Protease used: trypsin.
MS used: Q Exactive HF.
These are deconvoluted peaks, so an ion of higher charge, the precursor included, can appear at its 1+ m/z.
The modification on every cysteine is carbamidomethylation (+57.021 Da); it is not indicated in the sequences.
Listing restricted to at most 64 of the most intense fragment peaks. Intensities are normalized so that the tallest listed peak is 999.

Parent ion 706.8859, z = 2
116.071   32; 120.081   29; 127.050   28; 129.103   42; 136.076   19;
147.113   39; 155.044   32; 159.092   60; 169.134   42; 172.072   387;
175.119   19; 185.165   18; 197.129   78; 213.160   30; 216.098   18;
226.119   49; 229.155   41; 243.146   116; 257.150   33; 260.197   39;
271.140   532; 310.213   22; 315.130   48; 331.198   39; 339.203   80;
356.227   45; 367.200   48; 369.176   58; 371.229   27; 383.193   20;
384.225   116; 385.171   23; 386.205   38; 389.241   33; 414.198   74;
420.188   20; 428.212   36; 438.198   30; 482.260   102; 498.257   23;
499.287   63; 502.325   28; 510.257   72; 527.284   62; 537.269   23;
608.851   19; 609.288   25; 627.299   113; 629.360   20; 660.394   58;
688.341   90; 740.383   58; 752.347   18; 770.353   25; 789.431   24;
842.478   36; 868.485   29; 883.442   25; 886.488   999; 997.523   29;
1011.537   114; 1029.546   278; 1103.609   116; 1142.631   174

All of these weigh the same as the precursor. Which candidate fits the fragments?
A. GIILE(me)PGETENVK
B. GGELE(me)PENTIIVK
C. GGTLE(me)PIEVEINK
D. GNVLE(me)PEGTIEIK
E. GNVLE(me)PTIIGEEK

Choose D, GNVLE(me)PEGTIEIK. Tally of matched b and y ions: 1 for A, 1 for B, 2 for C, 13 for D and 9 for E.

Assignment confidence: 0.90
Peak labels: y1-H2O 129.103 | y1 147.113 | b2-NH3 155.044 | b2 172.072 | VL-CO internal 185.165 | VL internal 213.160 | LE(me)-CO internal 229.155 | a3 243.146 | LE(me) internal 257.150 | y2 260.197 | b3 271.140 | a4 356.227 | b4-NH3 367.200 | y3-H2O 371.229 | b4 384.225 | PEGT internal 385.171 | y3 389.241 | PEGTI internal 498.257 | a5 499.287 | y4 502.325 | b5-NH3 510.257 | b5 527.284 | PEGTIE internal 627.299 | y6 660.394 | y7 789.431 | y8-H2O 868.485 | y8 886.488 | y9-H2O 1011.537 | y9 1029.546 | y10 1142.631